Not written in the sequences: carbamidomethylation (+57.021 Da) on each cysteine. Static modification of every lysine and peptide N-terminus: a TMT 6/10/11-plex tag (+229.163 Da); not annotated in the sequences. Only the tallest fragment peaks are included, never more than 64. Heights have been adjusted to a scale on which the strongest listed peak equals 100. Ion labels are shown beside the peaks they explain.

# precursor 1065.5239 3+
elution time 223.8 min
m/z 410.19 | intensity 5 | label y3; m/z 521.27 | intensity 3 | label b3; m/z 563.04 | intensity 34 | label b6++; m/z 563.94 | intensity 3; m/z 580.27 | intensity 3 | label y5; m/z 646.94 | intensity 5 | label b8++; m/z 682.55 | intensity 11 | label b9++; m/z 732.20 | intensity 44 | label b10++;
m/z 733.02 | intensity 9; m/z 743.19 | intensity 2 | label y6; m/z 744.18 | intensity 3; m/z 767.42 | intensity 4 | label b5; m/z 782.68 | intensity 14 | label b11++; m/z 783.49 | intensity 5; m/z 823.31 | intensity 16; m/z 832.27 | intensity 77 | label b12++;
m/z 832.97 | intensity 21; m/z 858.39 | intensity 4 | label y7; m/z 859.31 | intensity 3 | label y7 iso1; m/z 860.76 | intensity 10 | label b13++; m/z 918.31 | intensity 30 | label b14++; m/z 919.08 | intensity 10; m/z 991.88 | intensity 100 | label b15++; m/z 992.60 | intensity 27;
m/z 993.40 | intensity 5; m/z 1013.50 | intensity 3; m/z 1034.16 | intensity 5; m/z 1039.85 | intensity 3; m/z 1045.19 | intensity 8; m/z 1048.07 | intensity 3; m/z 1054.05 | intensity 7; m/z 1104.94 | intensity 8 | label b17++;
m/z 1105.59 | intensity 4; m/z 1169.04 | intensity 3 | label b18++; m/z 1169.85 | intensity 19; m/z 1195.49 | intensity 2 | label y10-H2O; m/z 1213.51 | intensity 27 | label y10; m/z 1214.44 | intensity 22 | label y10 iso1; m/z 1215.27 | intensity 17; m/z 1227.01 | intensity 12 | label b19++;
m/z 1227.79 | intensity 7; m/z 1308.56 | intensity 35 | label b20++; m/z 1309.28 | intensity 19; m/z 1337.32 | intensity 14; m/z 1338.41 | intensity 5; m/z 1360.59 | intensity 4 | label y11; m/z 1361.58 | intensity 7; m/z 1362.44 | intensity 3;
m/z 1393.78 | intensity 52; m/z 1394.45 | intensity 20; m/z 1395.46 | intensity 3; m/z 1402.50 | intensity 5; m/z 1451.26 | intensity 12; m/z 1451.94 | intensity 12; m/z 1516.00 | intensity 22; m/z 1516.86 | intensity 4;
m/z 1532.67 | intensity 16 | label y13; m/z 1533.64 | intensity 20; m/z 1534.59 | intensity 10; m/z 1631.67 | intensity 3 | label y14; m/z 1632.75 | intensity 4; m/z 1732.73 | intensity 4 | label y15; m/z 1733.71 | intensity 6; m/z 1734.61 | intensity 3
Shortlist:
1. YGAFVKPAAVTVGDFPEEDYGLDEM[Oxidation] - 99%
Mods: oxidation on M25; Theoretical neutral mass: 3193.5571 Da; Precursor error: -2.3 ppm; Intensity explained: 55%; Backbone bonds with an ion: 16 of 24; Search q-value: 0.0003

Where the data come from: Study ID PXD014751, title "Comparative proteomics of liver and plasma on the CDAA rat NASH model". organism=Rattus norvegicus. Conditions of this sample: strain: Han Wistar (RjHan:WI); time: 12 weeks on diet; diet: CDAA and CSAA animals mixed in one TMT plex. Digestion: trypsin. Spectra were acquired by CID fragmentation; the instrument was Orbitrap Fusion Lumos. Low-resolution MS/MS; allow 0.5 m/z on fragment masses.